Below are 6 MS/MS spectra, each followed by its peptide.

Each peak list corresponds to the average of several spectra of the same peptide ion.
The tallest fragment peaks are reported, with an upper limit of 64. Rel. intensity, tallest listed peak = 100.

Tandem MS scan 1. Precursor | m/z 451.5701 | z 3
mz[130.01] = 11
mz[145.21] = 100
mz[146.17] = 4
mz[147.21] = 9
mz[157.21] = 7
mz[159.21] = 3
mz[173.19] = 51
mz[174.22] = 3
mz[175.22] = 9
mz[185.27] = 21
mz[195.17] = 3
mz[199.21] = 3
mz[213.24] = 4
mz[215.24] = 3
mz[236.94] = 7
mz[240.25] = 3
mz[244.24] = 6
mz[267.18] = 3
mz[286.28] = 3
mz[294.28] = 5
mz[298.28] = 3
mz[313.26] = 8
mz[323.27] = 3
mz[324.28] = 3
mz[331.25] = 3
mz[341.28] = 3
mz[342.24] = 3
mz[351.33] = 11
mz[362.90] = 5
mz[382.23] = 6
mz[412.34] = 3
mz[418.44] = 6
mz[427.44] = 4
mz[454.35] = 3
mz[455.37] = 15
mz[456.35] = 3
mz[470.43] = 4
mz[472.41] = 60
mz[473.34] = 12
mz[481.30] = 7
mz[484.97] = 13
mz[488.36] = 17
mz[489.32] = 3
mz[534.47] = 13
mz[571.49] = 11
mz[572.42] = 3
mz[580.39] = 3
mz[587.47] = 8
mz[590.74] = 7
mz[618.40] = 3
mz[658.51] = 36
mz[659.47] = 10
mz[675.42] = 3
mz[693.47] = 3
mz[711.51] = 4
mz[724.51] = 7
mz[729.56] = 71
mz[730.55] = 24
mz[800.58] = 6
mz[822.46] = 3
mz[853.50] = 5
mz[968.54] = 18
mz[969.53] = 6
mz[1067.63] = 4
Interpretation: TALVDEHVHGFK - very strong, 99%
Modified residues: none; Calculated monoisotopic mass: 1351.6884 Da; Intensity explained: 49%
Identified fragments:
145.21  a2
147.21  y1
173.19  b2
286.28  b3
294.28  y2
351.33  y3
362.90  y6++
427.44  y7++
470.43  y4-H2O
472.41  a5
484.97  y8++
488.36  y4
489.32  y4 13C
534.47  y9++
587.47  y5
724.51  y6
853.50  y7
968.54  y8
969.53  y8 13C
1067.63  y9

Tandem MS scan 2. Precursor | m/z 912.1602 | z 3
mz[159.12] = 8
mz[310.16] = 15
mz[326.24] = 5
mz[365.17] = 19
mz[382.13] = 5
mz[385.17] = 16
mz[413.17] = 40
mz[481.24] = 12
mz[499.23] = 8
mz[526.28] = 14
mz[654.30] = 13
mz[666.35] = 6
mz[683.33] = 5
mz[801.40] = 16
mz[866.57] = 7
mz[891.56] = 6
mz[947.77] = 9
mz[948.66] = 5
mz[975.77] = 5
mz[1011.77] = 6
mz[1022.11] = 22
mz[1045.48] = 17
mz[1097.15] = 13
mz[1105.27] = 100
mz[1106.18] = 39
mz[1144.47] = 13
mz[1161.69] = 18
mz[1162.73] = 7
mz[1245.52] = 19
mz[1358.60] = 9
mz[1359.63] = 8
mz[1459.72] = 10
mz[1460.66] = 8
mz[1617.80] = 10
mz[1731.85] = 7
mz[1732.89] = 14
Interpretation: VLAELPAPVLNGTTLTVEDFHQELK - strong, 90%
Modified residues: none; Calculated monoisotopic mass: 2733.4589 Da; Intensity explained: 66%
Identified fragments:
385.17  a4
413.17  b4
481.24  y12-H2O+++
499.23  y4-H2O
526.28  b5
654.30  y5
666.35  a7
801.40  y6
866.57  y15++
1045.48  y8
1105.27  y20++
1144.47  y9
1161.69  y21++
1245.52  y10
1358.60  y11
1359.63  y11 13C
1459.72  y12
1460.66  y12 13C
1617.80  y14
1731.85  y15

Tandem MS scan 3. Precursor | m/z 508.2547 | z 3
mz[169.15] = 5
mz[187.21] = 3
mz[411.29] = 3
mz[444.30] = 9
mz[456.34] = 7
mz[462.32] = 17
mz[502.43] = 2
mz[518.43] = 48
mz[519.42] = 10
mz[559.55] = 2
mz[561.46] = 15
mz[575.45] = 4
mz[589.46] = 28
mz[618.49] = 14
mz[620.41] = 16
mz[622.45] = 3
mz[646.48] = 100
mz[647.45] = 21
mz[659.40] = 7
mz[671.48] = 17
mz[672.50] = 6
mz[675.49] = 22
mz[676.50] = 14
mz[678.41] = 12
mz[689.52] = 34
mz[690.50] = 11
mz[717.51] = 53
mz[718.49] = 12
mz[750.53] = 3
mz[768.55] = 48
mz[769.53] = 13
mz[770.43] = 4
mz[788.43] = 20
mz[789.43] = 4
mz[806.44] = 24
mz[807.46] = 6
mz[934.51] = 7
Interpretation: RVYVAGAEGSAEADK - strong, 90%
Modified residues: none; Calculated monoisotopic mass: 1521.7423 Da; Intensity explained: 66%
Identified fragments:
444.30  y4-H2O
462.32  y4
502.43  p-H2O+++
518.43  b4
519.42  b4 13C
561.46  a5
589.46  b5
618.49  a6
620.41  y6
622.45  b13-H2O++
646.48  b6
647.45  b6 13C
659.40  y7-H2O
717.51  b7
718.49  b7 13C
788.43  y8-H2O
806.44  y8
807.46  y8 13C
934.51  y10

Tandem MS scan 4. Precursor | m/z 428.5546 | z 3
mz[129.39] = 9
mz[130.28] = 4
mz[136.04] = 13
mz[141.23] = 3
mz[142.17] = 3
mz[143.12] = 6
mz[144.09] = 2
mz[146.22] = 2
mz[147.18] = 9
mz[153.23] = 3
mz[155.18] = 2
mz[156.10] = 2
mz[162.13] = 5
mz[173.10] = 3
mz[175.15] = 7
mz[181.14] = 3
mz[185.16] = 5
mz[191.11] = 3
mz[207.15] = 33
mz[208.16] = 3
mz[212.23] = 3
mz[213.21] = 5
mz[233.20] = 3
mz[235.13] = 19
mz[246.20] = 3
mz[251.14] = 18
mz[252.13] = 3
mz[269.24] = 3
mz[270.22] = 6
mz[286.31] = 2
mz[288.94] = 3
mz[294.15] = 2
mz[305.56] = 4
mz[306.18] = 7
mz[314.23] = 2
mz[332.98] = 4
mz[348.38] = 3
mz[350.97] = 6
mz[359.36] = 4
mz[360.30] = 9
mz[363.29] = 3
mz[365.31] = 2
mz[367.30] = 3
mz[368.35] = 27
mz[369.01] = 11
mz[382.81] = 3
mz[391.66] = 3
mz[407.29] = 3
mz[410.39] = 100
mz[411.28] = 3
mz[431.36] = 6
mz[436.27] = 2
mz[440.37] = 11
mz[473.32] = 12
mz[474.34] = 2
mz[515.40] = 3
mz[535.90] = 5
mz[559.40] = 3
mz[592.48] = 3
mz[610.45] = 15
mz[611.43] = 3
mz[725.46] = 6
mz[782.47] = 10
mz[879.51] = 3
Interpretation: SFAVPGN(+0.98)HLGQR - very strong, 98%
Modified residues: deamidation on N7; Calculated monoisotopic mass: 1282.6418 Da; Intensity explained: 30%
Identified fragments:
175.15  y1
207.15  a2
235.13  b2
306.18  b3
360.30  y3
363.29  y6++
440.37  y8++
473.32  y4
559.40  b6
610.45  y5
611.43  y5 13C
725.46  y6
782.47  y7
879.51  y8

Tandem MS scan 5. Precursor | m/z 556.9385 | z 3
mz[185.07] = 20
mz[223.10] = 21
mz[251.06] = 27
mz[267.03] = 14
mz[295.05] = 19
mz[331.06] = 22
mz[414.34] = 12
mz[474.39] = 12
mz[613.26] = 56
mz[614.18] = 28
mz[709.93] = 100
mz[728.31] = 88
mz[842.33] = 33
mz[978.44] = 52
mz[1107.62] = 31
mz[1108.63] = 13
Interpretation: SVEM(+15.99)VEHIDTSIHR - strong, 90%
Modified residues: oxidation on M4; Calculated monoisotopic mass: 1667.7937 Da; Intensity explained: 55%
Identified fragments:
295.05  y2-NH3
414.34  b7++
613.26  y5
614.18  y5 13C
728.31  y6
978.44  y8
1107.62  y9
1108.63  y9 13C

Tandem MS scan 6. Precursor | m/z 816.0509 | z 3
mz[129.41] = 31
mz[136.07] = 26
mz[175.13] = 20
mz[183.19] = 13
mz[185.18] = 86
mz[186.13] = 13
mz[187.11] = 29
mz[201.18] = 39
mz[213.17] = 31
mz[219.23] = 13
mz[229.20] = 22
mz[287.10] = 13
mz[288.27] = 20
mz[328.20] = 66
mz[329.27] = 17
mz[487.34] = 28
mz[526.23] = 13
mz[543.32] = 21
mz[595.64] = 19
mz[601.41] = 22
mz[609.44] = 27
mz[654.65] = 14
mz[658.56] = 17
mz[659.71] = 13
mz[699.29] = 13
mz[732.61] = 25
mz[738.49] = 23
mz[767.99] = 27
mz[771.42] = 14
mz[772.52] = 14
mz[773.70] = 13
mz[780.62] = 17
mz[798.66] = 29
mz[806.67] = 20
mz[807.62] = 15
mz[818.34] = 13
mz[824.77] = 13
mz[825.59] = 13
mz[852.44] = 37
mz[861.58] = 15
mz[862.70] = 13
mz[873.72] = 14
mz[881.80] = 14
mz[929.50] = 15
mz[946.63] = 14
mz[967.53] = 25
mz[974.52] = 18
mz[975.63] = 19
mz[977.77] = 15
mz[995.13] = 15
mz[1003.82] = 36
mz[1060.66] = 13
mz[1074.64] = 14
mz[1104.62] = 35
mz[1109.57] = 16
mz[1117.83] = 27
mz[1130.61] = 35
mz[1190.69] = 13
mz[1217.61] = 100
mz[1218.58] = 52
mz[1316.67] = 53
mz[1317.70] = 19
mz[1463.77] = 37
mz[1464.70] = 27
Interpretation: VIDINENNAFVSYDNHNGTGPR - very strong, 99%
Modified residues: none; Calculated monoisotopic mass: 2445.1309 Da; Intensity explained: 55%
Identified fragments:
136.07  imm Y
175.13  y1
185.18  a2
213.17  b2
328.20  b3
329.27  y3
487.34  y5
601.41  y6
609.44  y11++
732.61  y13++
738.49  y7
767.99  y14++
852.44  y8
946.63  y17++
967.53  y9
1003.82  y18++
1117.83  y20++
1130.61  y10 or b10
1217.61  y11
1218.58  y11 13C
1316.67  y12
1317.70  y12 13C
1463.77  y13
1464.70  y13 13C

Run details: The sample under study is from Zea mays. The data were collected using HCD fragmentation. The fragment scans are low resolution (about ±0.5 m/z).